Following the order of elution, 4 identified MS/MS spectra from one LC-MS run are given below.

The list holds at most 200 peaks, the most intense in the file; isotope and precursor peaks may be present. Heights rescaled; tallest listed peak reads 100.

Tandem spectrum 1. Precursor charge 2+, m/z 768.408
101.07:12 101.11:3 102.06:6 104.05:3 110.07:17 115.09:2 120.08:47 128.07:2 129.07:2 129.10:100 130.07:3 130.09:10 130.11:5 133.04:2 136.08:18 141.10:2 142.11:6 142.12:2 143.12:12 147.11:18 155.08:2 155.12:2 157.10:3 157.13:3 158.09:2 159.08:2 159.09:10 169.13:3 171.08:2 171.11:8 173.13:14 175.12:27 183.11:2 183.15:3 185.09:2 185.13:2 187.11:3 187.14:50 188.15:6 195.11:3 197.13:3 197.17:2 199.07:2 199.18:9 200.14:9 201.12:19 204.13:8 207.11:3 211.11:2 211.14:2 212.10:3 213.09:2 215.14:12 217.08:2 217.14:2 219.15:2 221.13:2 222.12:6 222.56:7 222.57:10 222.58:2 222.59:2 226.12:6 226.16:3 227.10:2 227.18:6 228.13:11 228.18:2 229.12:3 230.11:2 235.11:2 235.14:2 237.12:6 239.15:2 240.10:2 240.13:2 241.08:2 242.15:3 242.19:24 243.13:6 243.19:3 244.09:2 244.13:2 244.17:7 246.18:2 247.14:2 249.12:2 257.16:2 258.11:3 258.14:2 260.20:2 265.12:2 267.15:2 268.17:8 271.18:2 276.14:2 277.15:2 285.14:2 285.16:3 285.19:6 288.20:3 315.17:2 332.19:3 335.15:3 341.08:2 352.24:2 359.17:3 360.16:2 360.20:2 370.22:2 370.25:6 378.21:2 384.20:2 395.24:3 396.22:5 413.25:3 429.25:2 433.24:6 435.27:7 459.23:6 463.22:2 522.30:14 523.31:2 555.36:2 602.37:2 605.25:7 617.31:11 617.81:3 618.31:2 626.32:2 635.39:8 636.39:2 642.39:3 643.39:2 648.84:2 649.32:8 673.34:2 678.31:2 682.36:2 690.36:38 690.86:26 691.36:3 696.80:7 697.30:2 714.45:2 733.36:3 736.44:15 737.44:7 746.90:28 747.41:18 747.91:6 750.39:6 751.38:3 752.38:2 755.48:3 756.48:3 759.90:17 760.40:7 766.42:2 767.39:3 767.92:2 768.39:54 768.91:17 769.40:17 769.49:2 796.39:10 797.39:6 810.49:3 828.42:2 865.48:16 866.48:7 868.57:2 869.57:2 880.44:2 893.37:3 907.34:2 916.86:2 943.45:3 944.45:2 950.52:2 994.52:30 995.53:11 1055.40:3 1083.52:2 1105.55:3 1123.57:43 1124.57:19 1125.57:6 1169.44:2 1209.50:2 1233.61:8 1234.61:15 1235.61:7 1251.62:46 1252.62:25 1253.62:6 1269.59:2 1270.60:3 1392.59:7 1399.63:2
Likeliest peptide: [Carbamyl]-LKQEEETLSFIR
Chance of being right: 0.99
Calculated mass: 1534.7991 Da
Labelled peaks:
* 101.07 = immonium Q
* 101.11 = immonium K
* 102.06 = immonium E
* 120.08 = immonium F
* 129.10 = a1
* 130.11 = a1 13C
* 157.10 = b1
* 158.09 = y1-17
* 173.13 = internal LS-28
* 175.12 = y1
* 183.11 = internal LS-18
* 187.14 = internal TL-28
* 188.15 = internal TL-28 13C
* 197.13 = internal TL-18
* 201.12 = internal LS
* 207.11 = internal SF-28
* 215.14 = internal TL
* 230.11 = internal QE-28
* 235.11 = internal SF
* 240.10 = internal QE-18
* 257.16 = internal KQ
* 258.11 = internal QE
* 268.17 = b2-17
* 271.18 = y2-17
* 285.19 = b2
* 288.20 = y2
* 395.24 = b3-18
* 396.22 = b3-17
* 413.25 = b3
* 433.24 = y7^2
* 435.27 = y3
* 522.30 = y4
* 523.31 = y4 13C
* 617.31 = y10-18^2
* 617.81 = y10-18^2 13C
* 618.31 = y10-18^2 13C2
* 626.32 = y10^2
* 635.39 = y5
* 636.39 = y5 13C
* 690.36 = y11^2
* 690.86 = y11^2 13C
* 691.36 = y11^2 13C2
* 736.44 = y6
* 737.44 = y6 13C
* 759.90 = precursor-17^2
* 760.40 = precursor-17^2 13C
* 865.48 = y7
* 866.48 = y7 13C
* 994.52 = y8
* 995.53 = y8 13C
* 1105.55 = y9-18
* 1123.57 = y9
* 1124.57 = y9 13C
* 1125.57 = y9 13C2
* 1233.61 = y10-18
* 1234.61 = y10-17
* 1235.61 = y10-17 13C
* 1251.62 = y10
* 1252.62 = y10 13C
* 1253.62 = y10 13C2

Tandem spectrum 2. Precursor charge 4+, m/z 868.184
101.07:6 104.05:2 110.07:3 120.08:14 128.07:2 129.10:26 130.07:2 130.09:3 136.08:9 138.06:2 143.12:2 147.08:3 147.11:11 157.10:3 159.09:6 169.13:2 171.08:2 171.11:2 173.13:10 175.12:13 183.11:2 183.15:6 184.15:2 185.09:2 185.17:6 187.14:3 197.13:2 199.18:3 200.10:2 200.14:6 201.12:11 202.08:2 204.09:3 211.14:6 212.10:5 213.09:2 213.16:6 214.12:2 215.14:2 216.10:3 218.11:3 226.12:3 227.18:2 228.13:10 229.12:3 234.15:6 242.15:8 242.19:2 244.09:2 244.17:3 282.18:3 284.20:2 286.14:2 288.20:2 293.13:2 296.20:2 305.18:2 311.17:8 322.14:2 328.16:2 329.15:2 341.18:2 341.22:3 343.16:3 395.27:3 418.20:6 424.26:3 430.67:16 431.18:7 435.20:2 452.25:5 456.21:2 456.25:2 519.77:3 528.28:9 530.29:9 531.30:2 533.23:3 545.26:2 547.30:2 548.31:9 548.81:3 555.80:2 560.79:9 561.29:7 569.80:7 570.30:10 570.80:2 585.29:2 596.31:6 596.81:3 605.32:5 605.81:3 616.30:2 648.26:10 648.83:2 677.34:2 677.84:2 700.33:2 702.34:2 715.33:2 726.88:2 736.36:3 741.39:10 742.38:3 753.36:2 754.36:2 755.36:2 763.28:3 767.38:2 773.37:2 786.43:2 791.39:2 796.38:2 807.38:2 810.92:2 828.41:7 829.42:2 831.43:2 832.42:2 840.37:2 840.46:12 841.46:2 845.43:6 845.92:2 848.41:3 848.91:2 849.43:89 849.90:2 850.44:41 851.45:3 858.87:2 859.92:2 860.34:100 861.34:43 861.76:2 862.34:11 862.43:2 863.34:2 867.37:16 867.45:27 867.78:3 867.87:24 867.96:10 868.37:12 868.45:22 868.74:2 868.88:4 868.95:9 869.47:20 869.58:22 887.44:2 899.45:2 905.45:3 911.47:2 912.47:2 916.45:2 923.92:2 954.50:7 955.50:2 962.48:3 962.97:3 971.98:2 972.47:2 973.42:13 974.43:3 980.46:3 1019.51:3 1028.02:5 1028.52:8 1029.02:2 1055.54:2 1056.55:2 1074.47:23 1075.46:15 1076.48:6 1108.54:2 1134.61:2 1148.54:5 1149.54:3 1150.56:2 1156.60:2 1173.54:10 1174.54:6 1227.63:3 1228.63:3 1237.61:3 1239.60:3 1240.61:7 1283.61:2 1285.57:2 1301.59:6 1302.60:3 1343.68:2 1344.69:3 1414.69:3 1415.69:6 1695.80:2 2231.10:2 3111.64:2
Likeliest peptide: KINSSPNVNTTASGVEDLNIIQVTIPDDDNER picked at isotope +1
Chance of being right: 0.90
Calculated mass: 3467.7016 Da
Labelled peaks:
* 101.07 = immonium Q
* 129.10 = internal GV-28
* 157.10 = internal GV
* 173.13 = internal VT-28
* 175.12 = y1
* 183.11 = internal VT-18
* 183.15 = internal IP-28
* 184.15 = internal IP-28 13C
* 185.09 = internal SP
* 187.14 = internal TI-28
* 197.13 = internal TI-18
* 199.18 = internal II-28
* 200.14 = internal IN-28
* 201.12 = internal VT
* 202.08 = internal NS
* 211.14 = internal IP
* 212.10 = internal PN
* 213.09 = internal PD
* 214.12 = internal NV
* 215.14 = internal TI
* 216.10 = internal NT
* 227.18 = internal II
* 228.13 = internal IN
* 229.12 = internal VE
* 242.15 = internal IQ
* 242.19 = b2
* 244.09 = internal NE
* 286.14 = internal GVE
* 311.17 = internal PNV
* 328.16 = internal NVN
* 341.22 = internal LNI
* 343.16 = internal DLN
* 418.20 = y3
* 430.67 = y7^2
* 431.18 = y7^2 13C
* 456.25 = internal DLNI
* 519.77 = b10-17^2
* 528.28 = b10^2
* 530.29 = b5
* 531.30 = b5 13C
* 533.23 = y4
* 569.80 = b11-18^2
* 570.30 = b11-17^2
* 570.80 = b11-17^2 13C
* 605.32 = b12-18^2
* 605.81 = b12-17^2
* 648.26 = y5
* 648.83 = b13-18^2
* 677.34 = b14-18^2
* 677.84 = b14-17^2
* 726.88 = b15-18^2
* 741.39 = b7
* 742.38 = b7 13C
* 763.28 = y6
* 791.39 = b16-18^2
* 840.46 = b8
* 841.46 = b8 13C
* 860.34 = y7
* 861.34 = y7 13C
* 862.34 = y7 13C2
* 863.34 = y7 13C3
* 905.45 = b18-18^2
* 954.50 = b9
* 955.50 = b9 13C
* 962.48 = b19-18^2
* 962.97 = b19-18^2 13C
* 973.42 = y8
* 974.43 = y8 13C
* 1019.51 = b20-17^2
* 1028.02 = b20^2
* 1028.52 = b20^2 13C
* 1029.02 = b20^2 13C2
* 1055.54 = b10
* 1056.55 = b10 13C
* 1074.47 = y9
* 1075.46 = y9 13C
* 1076.48 = y9 13C2
* 1148.54 = y21-17^2
* 1156.60 = b11
* 1173.54 = y10
* 1174.54 = y10 13C
* 1227.63 = b12
* 1228.63 = b12 13C
* 1301.59 = y11
* 1302.60 = y11 13C
* 1414.69 = y12
* 1415.69 = y12 13C

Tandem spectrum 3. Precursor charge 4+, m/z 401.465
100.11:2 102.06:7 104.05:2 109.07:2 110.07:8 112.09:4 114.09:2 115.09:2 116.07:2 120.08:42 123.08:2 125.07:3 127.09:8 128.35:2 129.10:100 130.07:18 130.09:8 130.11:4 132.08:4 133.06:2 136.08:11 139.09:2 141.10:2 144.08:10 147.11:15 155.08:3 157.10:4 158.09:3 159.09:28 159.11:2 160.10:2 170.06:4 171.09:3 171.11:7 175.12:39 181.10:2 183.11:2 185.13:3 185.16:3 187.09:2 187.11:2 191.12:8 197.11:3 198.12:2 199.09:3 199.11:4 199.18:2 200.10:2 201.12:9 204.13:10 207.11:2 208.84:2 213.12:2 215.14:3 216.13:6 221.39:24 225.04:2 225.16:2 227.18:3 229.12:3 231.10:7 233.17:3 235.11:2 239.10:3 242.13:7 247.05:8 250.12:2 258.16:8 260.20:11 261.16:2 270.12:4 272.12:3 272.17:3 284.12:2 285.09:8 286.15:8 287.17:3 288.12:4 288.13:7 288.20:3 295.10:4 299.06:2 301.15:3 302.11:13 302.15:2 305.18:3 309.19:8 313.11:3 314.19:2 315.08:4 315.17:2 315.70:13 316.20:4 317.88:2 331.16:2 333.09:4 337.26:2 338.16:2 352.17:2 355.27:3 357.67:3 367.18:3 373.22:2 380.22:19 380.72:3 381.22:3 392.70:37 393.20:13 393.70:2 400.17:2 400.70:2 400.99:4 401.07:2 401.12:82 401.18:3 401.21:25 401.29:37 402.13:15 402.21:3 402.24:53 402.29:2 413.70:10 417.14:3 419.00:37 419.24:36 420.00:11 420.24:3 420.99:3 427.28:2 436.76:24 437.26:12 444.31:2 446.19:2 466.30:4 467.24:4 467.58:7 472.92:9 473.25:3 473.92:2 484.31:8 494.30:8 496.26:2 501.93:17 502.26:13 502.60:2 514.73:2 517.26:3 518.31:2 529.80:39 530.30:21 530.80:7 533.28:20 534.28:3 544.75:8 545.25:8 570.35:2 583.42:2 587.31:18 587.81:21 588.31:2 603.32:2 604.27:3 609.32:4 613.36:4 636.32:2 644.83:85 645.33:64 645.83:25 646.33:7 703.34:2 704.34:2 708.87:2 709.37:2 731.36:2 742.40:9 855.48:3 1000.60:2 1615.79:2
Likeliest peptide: VSKDDWLEWLRR
Chance of being right: 0.99
Calculated mass: 1601.8314 Da
Labelled peaks:
* 102.06 = immonium E
* 112.09 = immonium R-17
* 158.09 = y1-17
* 159.09 = immonium W
* 159.11 = a2
* 160.10 = immonium W 13C
* 175.12 = y1
* 187.11 = b2
* 314.19 = y2-17
* 315.70 = y4^2
* 316.20 = y4^2 13C
* 331.16 = internal SKD
* 380.22 = y5^2
* 380.72 = y5^2 13C
* 381.22 = y5^2 13C2
* 417.14 = internal DDW
* 427.28 = y3-17
* 436.76 = y6^2
* 437.26 = y6^2 13C
* 444.31 = y3
* 446.19 = internal SKDD
* 472.92 = y10^3
* 473.25 = y10^3 13C
* 501.93 = y11^3
* 502.26 = y11^3 13C
* 502.60 = y11^3 13C2
* 529.80 = y7^2
* 530.30 = y7^2 13C
* 530.80 = y7^2 13C2
* 587.31 = y8^2
* 587.81 = y8^2 13C
* 588.31 = y8^2 13C2
* 613.36 = y4-17
* 644.83 = y9^2
* 645.33 = y9^2 13C
* 645.83 = y9^2 13C2
* 646.33 = y9^2 13C3
* 708.87 = y10^2
* 709.37 = y10^2 13C
* 742.40 = y5-17
* 855.48 = y6-17

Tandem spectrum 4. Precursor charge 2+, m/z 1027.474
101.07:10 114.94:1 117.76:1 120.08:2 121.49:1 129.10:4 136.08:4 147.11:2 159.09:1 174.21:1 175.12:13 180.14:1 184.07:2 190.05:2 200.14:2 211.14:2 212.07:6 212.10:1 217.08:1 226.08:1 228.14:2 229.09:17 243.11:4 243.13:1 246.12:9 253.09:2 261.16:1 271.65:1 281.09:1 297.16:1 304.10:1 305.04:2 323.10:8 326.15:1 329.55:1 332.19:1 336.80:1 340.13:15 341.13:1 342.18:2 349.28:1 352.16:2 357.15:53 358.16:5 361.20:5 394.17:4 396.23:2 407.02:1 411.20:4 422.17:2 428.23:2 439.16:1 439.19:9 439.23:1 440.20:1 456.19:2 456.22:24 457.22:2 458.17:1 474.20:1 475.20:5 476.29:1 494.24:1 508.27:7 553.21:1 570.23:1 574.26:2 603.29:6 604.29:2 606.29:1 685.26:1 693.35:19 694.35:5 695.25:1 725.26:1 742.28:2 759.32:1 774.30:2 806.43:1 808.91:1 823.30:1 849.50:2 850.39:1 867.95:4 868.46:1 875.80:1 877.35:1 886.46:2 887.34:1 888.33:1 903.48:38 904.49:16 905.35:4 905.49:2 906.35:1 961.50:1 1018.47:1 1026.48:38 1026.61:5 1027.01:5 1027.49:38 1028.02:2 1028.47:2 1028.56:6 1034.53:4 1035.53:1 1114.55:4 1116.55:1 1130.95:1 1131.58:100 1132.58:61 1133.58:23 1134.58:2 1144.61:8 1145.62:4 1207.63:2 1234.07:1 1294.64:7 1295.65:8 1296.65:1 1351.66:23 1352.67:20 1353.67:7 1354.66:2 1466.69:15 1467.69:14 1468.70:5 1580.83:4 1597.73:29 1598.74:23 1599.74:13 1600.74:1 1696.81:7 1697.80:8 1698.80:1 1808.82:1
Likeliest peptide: NNQVMDGYPMPIGQFWR picked at isotope +1
Chance of being right: 0.90
Calculated mass: 2051.9346 Da
Labelled peaks:
* 101.07 = immonium Q
* 120.08 = immonium F
* 136.08 = immonium Y
* 159.09 = immonium W
* 175.12 = y1
* 200.14 = internal QV-28
* 211.14 = internal PI
* 212.07 = b2-17
* 228.14 = internal QV
* 229.09 = b2
* 243.11 = internal NQ
* 304.10 = internal MDG
* 326.15 = internal PMP
* 340.13 = b3-17
* 341.13 = b3-17 13C
* 342.18 = internal NQV
* 357.15 = b3
* 358.16 = b3 13C
* 361.20 = y2
* 396.23 = internal PIGQ
* 428.23 = a4
* 439.19 = b4-17
* 440.20 = b4-17 13C
* 456.22 = b4
* 457.22 = b4 13C
* 474.20 = internal QVMD
* 508.27 = y3
* 570.23 = b5-17
* 685.26 = b6-17
* 693.35 = y5
* 694.35 = y5 13C
* 742.28 = b7-17
* 759.32 = b7
* 806.43 = y6
* 886.46 = y7-17
* 903.48 = y7
* 904.49 = y7 13C
* 905.35 = b8-17
* 905.49 = y7 13C2
* 906.35 = b8-17 13C
* 1034.53 = y8
* 1035.53 = y8 13C
* 1114.55 = y9-17
* 1131.58 = y9
* 1132.58 = y9 13C
* 1133.58 = y9 13C2
* 1134.58 = y9 13C3
* 1294.64 = y10
* 1295.65 = y10 13C
* 1296.65 = y10 13C2
* 1351.66 = y11
* 1352.67 = y11 13C
* 1353.67 = y11 13C2
* 1354.66 = y11 13C3
* 1466.69 = y12
* 1467.69 = y12 13C
* 1468.70 = y12 13C2
* 1597.73 = y13
* 1598.74 = y13 13C
* 1599.74 = y13 13C2
* 1600.74 = y13 13C3
* 1696.81 = y14
* 1697.80 = y14 13C
* 1698.80 = y14 13C2

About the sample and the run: The biological material was derived from Homo sapiens. Sample details: material: bladder tissue; method: LC-MS/MS, Q Exactive HF. The protease here was trypsin. MS2 fragmentation method: HCD.